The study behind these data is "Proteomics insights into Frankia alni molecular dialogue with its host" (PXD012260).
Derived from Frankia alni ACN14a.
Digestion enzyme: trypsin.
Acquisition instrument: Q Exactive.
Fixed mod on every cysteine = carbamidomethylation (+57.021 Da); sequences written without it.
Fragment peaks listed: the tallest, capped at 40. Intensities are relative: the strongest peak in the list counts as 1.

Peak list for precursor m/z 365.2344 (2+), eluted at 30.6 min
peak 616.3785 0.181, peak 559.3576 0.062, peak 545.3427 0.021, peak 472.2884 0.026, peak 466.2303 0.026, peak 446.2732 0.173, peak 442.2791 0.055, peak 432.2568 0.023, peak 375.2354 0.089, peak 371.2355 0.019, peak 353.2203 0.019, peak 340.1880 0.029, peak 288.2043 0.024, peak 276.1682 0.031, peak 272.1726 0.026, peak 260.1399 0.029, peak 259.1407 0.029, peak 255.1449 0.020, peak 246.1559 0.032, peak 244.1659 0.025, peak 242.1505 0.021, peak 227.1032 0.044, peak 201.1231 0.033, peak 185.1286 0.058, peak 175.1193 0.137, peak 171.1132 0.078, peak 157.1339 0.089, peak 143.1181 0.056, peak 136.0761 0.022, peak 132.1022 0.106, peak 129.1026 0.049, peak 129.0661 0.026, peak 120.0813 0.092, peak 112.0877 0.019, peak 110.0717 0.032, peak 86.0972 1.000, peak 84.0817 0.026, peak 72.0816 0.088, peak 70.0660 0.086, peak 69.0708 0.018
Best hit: LGLAVTR
Estimated confidence: 99%
Elemental formula: C32H60N10O9; Calculated mass: 728.4545 Da; Intensity explained: 71%; Cleavages seen: 6 of 6; Precursor neutral mass: 728.454 Da; Order taken from the database: none
Explained peaks:
72.08: imm(V)
86.10: imm(L/I)
112.09: imm(R-NH3)
143.12: a2
157.13: int LA-CO
171.11: b2
175.12: y1
185.13: int LA
201.12: int VT
242.15: int GLA
259.14: y2-NH3
276.17: y2
375.24: y3
446.27: y4
559.36: y5
616.38: y6